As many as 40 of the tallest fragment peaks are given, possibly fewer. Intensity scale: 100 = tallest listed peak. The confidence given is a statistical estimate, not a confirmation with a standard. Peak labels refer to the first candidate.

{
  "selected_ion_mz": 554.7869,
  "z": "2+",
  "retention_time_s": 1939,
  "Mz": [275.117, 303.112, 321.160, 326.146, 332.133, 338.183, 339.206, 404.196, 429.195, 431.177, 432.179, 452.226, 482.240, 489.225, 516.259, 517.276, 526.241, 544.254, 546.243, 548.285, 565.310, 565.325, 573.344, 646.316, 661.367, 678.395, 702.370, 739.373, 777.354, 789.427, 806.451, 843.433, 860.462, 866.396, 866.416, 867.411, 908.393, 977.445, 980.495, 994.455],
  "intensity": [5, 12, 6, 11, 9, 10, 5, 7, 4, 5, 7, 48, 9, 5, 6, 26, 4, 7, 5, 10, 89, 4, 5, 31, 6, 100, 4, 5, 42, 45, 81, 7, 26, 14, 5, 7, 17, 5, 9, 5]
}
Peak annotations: 338.183 y2; 452.226 y3; 565.310 y4; 678.395 y5; 806.451 y6; 980.495 y7; 303.112 b3; 544.254 b5; 321.160 y2-NH3; 548.285 y4-NH3; 661.367 y5-NH3; 789.427 y6-NH3; 482.240 y7-NH3++; 526.241 b5-H2O; 275.117 a3; 516.259 a5
Peptide call: AGC[Propionamide]QIINYR
Confidence: firm
Modifications: propionamide on C3
Calculated mass: 1107.5495 Da
Mass error: +8.8 ppm
Intensity explained: 63%
Protein: Clathrin heavy chain 1 (CLTC, Q00610)
Position in protein: 149-157
Species: Homo sapiens
Neutral mass: 1107.559 Da
Order taken from the database: A1-G2, Y8-R9

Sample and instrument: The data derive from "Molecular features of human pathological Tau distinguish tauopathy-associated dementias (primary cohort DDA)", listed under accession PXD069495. Derived from Homo sapiens. Sample conditions: material: cerebral cortex; clinical group: Alzheimer disease; extract: sarkosyl-insoluble fraction. Digestion: trypsin. Spectrometer: timsTOF Pro.